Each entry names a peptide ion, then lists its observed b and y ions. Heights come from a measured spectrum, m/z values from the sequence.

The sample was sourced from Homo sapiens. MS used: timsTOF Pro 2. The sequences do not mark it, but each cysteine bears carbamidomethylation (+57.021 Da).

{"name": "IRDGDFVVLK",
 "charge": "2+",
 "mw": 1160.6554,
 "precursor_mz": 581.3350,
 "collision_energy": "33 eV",
 "msms": {"777.4505": [999, "y7"],"803.4046": [810, "b7"],"359.2653": [755, "y3"],"260.1969": [659, "y2"],"557.2678": [635, "b5"],"1015.5571": [594, "b9"],"902.4730": [561, "b8"],"704.3362": [525, "b6"],"892.4775": [456, "y8"],"605.4021": [414, "y5"]}}

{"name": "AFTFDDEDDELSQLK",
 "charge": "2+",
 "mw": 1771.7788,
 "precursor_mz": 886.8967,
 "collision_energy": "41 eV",
 "msms": {"717.4141": [999, "y6"],"832.4411": [714, "y7"],"1185.4219": [517, "b10"],"697.2828": [454, "b6"],"1453.6329": [415, "y12"],"1076.5106": [400, "y9"],"588.3715": [396, "y5"],"1191.5376": [367, "y10"],"475.2875": [357, "y4"],"1554.6805": [309, "y13"],"1306.5645": [304, "y11"],"947.4680": [217, "y8"],"1298.5059": [101, "b11"]}}

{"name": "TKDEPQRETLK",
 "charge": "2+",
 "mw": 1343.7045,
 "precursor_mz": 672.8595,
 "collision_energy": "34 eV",
 "msms": {"345.1768": [999, "b3"],"474.2195": [839, "b4"],"699.3308": [828, "b6"],"260.1969": [703, "y2"],"871.4996": [656, "y7"],"1085.5222": [573, "b9"],"361.2445": [567, "y3"],"646.3882": [532, "y5"],"1115.5691": [497, "y9"],"1198.6062": [485, "b10"],"1000.5422": [467, "y8"],"984.4745": [443, "b8"]}}